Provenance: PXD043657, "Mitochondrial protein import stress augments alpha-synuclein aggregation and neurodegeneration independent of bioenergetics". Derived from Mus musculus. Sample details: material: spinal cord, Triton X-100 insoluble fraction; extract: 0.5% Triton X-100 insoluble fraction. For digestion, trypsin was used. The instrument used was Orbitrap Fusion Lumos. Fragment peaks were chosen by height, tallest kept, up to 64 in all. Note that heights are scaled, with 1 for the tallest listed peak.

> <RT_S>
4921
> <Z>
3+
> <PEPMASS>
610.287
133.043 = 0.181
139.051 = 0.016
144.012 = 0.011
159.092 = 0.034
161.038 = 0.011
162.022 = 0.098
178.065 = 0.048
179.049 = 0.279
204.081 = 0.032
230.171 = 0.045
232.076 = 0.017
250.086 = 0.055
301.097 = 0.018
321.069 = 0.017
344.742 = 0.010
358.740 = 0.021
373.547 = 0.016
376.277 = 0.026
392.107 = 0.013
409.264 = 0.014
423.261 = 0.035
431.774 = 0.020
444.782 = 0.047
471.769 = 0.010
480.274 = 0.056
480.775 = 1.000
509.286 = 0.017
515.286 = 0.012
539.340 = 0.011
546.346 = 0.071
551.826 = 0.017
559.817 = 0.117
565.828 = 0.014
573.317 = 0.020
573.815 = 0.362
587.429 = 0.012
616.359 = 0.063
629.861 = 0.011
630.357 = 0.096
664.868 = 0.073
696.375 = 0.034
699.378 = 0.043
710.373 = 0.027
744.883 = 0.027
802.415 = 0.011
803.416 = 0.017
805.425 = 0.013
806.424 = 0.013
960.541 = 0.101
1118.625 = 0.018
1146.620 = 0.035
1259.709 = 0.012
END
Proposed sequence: [TMT6plex]-K[TMT6plex]EEDWIC[Carbamidomethyl]C[Carbamidomethyl]AC[Carbamidomethyl] - very high
Modifications: a TMT 6/10/11-plex tag on the N-terminus, a TMT 6/10/11-plex tag on K1, carbamidomethylation on C7, carbamidomethylation on C8 and carbamidomethylation on C10
Molecular formula: C71[13C]8H123N17[15N]2O24S3
Explained intensity: 71%
Bond coverage: 9 of 9
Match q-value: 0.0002
Protein match: Myelin-associated oligodendrocyte basic protein (Mobp, Q9D2P8)
Organism: Mus musculus
Measured neutral mass: 1827.839 Da
Order not fixed by the main ion series: none
Annotation: 179.05 -> y(1), 250.09 -> y(2), 587.43 -> b(1), 358.74 -> b(2)^2, 423.26 -> b(3)^2, 960.54 -> b(4), 480.78 -> b(4)^2, 1146.62 -> b(5), 573.82 -> b(5)^2, 1259.71 -> b(6), 630.36 -> b(6)^2, 710.37 -> b(7)^2, 161.04 -> y(1)-H2O, 232.08 -> y(2)-H2O, 392.11 -> y(3)-H2O, 471.77 -> b(4)-H2O^2, 1118.63 -> a(5), 321.07 -> int. C[Carbamidomethyl]C[Carbamidomethyl], 133.04 -> C(cam) immonium, 159.09 -> W immonium, 230.17 -> tag ion